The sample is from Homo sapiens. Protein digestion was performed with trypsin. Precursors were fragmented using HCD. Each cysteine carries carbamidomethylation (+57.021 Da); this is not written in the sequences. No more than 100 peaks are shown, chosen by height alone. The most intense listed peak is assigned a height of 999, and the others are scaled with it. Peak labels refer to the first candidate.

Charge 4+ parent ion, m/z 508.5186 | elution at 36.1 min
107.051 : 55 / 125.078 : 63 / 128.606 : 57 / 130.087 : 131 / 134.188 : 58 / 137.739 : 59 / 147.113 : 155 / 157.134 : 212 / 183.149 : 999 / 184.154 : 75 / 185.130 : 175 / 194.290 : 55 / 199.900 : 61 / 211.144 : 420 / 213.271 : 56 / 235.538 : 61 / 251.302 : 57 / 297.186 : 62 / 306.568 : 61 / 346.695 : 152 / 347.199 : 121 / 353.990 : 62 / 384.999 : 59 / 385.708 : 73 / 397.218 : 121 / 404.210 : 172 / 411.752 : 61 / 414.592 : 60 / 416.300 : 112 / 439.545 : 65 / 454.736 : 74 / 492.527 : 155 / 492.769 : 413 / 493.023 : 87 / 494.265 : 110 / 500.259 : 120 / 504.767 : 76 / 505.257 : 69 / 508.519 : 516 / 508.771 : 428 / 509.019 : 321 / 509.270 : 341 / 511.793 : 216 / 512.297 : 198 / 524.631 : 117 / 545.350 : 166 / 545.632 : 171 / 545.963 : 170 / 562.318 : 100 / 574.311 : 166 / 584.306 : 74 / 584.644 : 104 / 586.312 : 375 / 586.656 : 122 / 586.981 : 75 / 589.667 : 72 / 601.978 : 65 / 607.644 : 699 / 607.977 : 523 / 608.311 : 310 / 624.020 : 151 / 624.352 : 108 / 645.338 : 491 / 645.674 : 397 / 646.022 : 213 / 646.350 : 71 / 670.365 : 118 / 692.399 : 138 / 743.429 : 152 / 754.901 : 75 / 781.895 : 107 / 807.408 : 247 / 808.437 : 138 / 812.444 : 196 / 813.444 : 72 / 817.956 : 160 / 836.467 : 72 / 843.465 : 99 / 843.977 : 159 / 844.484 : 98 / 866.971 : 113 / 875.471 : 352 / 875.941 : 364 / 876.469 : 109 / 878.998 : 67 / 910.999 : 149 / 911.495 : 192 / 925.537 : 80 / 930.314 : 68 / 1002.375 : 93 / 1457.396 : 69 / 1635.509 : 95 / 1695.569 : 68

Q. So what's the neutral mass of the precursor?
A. 2030.045 Da, found by subtracting 1.00728 from the m/z and multiplying the difference by 4.

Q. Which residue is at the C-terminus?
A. Residue: lysine (K).

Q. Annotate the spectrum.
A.
- 183.149: a2+
- 607.644: y16+++
- 607.977: y16+++ M+1
- 645.338: y17+++
- 211.144: b2+
- 645.674: y17+++ M+1
- 608.311: y16+++ M+2
- 807.408: y6+
- 511.793: b10++
- 512.297: b10++ M+1
- 404.210: y6++
- 545.632: y14+++
- 545.963: y14+++ M+1
- 545.350: y4+
- 492.527: p-CH4SO++++
- 147.113: y1+
- 346.695: y5++
- 130.087: y1-NH3+
- 347.199: y5++ M+1
- 397.218: b4+
- 670.365: b13++
- 416.300: y3+
- 562.318: b11++
- 184.154: a2+ M+1
- 454.736: y7++
- 505.257: y8++

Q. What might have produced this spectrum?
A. PLADGIRALDTTDM(+15.99)ERLK, near certain

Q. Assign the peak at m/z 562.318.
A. m/z 562.318 corresponds to b11++, i.e. the first 11 residues (PLADGIRALDT), charge 2+.

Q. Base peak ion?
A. The ion observed at m/z 183.149 is a2+. It represents the first 2 residues (PL), charge 1+, minus CO.

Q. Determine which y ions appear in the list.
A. y1, y3, y4, y5, y6, y7, y8, y14, y16 and y17.